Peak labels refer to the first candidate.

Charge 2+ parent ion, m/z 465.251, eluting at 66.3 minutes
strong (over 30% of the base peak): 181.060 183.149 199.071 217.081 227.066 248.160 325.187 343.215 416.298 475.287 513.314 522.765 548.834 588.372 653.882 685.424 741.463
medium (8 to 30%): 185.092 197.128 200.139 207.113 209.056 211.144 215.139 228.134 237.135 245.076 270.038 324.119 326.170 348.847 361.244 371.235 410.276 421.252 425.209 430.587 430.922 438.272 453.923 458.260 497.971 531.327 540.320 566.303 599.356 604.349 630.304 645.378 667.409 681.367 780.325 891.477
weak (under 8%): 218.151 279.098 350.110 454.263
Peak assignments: y2 248.160, y3 361.244, y4 475.287, y5 588.372, y6 685.424, y6++ 343.215, b2 245.076, y4-NH3 458.260, y6-H2O 667.409, b2-H2O 227.066, b3-H2O 324.119, a2 217.081, PIN internal 325.187, DPI internal 326.170, PINI internal 438.272
Match: EDPINITK, 99%
Modified residues: none; Calculated monoisotopic mass: 928.4866 Da; Share of listed intensity explained: 43%; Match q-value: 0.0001; From protein: arsenite-transporting ATPase (CT0980, Q8KDR5); Location: 318-325; Measured neutral mass: 928.487 Da

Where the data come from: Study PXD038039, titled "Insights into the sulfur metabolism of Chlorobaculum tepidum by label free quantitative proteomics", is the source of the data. Sample source (organism): Chlorobaculum tepidum TLS. Experimental condition: material: whole cell lysate; time: 40 hours post incubation. Proteolytic enzyme: trypsin. The experiment used HCD for fragmentation.